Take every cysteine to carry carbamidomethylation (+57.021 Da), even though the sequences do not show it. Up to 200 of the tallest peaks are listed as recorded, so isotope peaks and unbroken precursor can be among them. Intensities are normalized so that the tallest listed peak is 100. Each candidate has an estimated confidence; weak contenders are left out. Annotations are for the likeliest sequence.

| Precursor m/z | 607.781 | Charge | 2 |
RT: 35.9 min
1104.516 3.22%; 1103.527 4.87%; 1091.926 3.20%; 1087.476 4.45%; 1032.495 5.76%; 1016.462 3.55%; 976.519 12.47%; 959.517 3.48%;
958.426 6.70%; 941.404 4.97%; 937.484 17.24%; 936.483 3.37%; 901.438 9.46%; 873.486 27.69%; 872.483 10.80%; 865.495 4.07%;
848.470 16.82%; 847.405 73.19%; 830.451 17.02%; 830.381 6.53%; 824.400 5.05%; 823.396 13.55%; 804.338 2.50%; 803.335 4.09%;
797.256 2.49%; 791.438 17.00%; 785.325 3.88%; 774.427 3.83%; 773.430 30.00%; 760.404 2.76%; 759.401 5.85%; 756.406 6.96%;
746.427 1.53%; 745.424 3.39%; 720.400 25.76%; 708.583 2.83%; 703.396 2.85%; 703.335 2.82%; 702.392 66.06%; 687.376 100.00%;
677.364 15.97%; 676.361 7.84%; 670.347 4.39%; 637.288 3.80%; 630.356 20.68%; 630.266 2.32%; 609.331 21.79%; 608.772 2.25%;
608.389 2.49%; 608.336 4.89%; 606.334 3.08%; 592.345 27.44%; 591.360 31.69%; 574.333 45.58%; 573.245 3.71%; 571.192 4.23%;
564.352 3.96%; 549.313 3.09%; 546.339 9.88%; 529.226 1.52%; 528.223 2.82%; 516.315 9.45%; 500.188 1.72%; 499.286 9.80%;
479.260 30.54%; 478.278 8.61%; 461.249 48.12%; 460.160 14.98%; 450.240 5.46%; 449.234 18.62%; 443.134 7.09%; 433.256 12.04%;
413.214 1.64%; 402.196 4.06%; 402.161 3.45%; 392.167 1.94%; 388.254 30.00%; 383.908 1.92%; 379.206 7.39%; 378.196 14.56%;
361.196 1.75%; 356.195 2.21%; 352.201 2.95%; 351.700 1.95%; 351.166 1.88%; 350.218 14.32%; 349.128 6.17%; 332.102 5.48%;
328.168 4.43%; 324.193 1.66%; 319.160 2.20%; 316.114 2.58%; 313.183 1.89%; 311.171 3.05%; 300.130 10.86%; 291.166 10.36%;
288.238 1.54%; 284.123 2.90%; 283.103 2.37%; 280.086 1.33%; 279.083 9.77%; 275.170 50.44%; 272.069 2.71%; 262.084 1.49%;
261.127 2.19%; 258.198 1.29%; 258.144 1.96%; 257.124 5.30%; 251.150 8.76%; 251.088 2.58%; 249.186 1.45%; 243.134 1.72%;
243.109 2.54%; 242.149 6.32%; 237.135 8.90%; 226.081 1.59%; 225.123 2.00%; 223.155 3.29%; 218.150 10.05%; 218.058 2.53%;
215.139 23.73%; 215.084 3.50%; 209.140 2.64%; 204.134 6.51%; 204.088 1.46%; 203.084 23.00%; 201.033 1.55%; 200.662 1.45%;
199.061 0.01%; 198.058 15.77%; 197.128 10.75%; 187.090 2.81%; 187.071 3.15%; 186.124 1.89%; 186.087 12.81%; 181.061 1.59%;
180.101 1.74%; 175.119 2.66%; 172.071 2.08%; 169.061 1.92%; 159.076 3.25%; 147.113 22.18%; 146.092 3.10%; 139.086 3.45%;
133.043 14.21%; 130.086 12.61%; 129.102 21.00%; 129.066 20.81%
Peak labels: 147.11 = y1 +K, 204.13 = y2 +G, 291.17 = y3 +S, 378.20 = y4 +S, 449.23 = y5 +A, 225.12 = y5^2+, 676.36 = y7 +NI, 823.40 = y8 +M(ox), 936.48 = y9 +L, 279.08 = b2 +M(ox)M, 392.17 = b3 +L, 129.10 = y1-18, 130.09 = y1-17, 186.12 = y2-18, 759.40 = y8-64, 872.48 = y9-64, 215.08 = b2-64, 328.17 = b3-64, 251.09 = a2, 280.09 = b2 iso1, 450.24 = y5 iso1, 760.40 = y8-64 iso1, 824.40 = y8 iso1
Best candidate: M(ox)MLM(ox)NIASSGK
Estimated confidence: weak
Next best: MM(ox)LM(ox)NIASSGK (very weak)
Too few site-determining ions to place the modification firmly.
From protein: Alpha-1,4 glucan phosphorylase (A0A3Q0KNL7)
Measured neutral mass: 1213.547 Da
Probable co-eluting peptide: EIVHIQAGQCGNQIGAK/3 at m/z 608.31, with 218.15 = y2, 243.13 = b2, 275.17 = y3, 388.25 = y4, 479.26 = b4, 516.32 = y5, 592.35 = b5, 630.36 = y6, 687.38 = y7, 720.40 = b6, 791.44 = b7, 847.41 = y8, 976.52 = b9, 1103.53 = y11

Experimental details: The biological source of the sample is Schistosoma mansoni. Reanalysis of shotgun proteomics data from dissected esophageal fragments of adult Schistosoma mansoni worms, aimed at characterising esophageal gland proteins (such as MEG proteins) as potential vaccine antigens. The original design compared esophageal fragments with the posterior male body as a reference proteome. Experimental condition: material: esophageal fragment of adult worm; time: adult, 45 days after mouse infection. For digestion, trypsin was used. Which instrument? Q Exactive HF.